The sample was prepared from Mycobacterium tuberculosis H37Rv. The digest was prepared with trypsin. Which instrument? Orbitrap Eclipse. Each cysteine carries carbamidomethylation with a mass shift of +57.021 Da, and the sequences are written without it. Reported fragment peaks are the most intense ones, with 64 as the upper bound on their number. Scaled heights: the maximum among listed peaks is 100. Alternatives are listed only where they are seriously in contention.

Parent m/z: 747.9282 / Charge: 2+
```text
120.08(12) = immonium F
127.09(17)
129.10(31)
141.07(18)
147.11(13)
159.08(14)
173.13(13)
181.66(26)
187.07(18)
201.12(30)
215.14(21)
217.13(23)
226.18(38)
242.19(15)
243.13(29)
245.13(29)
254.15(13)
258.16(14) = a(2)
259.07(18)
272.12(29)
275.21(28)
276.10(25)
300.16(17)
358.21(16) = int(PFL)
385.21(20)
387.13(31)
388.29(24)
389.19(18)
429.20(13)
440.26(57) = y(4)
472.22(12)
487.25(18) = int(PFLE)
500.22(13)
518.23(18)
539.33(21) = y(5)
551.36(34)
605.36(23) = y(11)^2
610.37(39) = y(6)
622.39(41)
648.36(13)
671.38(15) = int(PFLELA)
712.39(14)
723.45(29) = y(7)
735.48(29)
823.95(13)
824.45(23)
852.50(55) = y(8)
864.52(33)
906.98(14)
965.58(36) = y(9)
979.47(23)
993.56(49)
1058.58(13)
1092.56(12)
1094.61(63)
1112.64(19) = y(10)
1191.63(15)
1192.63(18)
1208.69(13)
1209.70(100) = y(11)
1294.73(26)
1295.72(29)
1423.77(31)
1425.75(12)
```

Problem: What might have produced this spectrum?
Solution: VWPFLELAVPAPR
Est. probability: 99%
Competing matches: none found
Likely co-fragmented peptide: ADLEM[Oxidation]QIESLTEELAYLKK [z=3] - y(1) 147.11, b(2) 187.07, y(2) 275.21, b(3) 300.16, y(3) 388.29, b(4) 429.20, y(4) 551.36, y(5) 622.39, y(6) 735.48, y(7) 864.52, y(8) 993.56, y(9) 1094.61, y(11) 1294.73, y(12) 1423.77